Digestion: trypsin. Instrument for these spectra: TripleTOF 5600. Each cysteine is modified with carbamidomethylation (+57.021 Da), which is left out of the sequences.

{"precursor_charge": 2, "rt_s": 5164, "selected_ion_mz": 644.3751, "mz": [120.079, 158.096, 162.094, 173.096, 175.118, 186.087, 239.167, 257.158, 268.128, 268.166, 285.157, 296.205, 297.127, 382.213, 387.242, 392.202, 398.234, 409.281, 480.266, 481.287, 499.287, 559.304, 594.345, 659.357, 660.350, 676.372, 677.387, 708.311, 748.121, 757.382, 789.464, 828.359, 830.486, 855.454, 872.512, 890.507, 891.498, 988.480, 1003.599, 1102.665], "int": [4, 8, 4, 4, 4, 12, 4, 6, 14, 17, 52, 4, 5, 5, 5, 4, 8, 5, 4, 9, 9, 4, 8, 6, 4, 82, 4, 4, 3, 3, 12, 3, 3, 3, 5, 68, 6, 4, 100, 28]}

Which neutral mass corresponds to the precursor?
1286.736 Da, which is the difference m/z − 1.00728 multiplied by 2.

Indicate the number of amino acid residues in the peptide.
The peptide has 12 residues.

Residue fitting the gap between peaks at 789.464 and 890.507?
The peaks are 101.043 apart, matching threonine (T) with residue mass 101.048.

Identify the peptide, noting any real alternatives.
- NAVLTIPVAFSR (prob. 0.99)

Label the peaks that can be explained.
120.079: imm(F), 175.118: y1, 186.087: b2, 257.158: a3, 268.128: b3-NH3, 268.166: internal PVA, 285.157: b3, 398.234: b4, 499.287: b5, 659.357: y6-NH3, 676.372: y6, 789.464: y7, 872.512: y8-H2O, 890.507: y8, 1003.599: y9, 1102.665: y10

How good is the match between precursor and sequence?
The calculated m/z equals 644.3746; accordingly, the error equals +0.8 ppm.